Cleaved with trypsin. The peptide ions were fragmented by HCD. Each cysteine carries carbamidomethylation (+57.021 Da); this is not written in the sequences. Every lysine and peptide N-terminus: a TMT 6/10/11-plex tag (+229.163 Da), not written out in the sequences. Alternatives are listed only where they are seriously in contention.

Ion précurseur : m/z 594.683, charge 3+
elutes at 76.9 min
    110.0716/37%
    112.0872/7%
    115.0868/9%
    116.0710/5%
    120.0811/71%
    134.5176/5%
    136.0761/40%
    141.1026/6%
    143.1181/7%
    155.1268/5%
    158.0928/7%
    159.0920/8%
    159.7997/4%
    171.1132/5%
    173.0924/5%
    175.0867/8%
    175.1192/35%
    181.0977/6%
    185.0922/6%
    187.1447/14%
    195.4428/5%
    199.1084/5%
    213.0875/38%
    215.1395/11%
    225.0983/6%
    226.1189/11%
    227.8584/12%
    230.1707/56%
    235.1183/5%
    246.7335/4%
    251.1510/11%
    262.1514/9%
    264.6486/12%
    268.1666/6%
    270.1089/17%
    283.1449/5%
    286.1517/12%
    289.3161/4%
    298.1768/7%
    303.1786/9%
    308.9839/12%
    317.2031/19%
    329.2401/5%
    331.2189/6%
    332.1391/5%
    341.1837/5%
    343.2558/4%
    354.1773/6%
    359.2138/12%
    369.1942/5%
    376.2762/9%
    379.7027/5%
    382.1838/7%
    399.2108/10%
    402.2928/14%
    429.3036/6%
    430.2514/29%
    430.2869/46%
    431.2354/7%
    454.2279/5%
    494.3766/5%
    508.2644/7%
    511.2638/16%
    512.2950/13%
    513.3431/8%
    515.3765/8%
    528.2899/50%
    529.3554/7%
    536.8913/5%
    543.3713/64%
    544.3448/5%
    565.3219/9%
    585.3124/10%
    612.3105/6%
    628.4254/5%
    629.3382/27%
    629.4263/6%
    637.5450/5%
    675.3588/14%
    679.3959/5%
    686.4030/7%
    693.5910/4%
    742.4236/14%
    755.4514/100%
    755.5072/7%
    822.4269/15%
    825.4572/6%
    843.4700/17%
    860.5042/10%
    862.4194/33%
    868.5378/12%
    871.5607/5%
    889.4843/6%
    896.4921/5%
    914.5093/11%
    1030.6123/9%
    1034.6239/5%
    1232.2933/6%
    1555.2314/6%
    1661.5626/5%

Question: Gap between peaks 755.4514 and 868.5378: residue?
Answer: Gap 113.0864: leucine or isoleucine (L/I), residue mass 113.0841.

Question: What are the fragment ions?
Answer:
- 175.1192: y1 +R
- 303.1786: y2 +Q
- 431.2354: y3 +Q
- 528.2899: y4 +P
- 264.6486: y4^2
- 629.3382: y5 +T
- 742.4236: y6 +L
- 843.4700: y7 +T
- 914.5093: y8 +A
- 317.2031: b1 +S
- 430.2869: b2 +I
- 543.3713: b3 +L
- 755.4514: b5 +PD
- 868.5378: b6 +L
- 158.0928: y1-NH3
- 286.1517: y2-NH3
- 511.2638: y4-NH3
- 612.3105: y5-NH3
- 825.4572: y7-H2O
- 896.4921: y8-H2O
- 402.2928: a2
- 515.3765: a3
- 354.1773: internal PQQ
- 112.0872: immonium R-NH3
- 230.1707: whole tag

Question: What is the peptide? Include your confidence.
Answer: SILPDLATLTPQQR
Reliability: 99%

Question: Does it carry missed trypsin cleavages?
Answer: Missed cleavages: none.

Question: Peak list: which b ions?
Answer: b1, b2, b3, b5 and b6.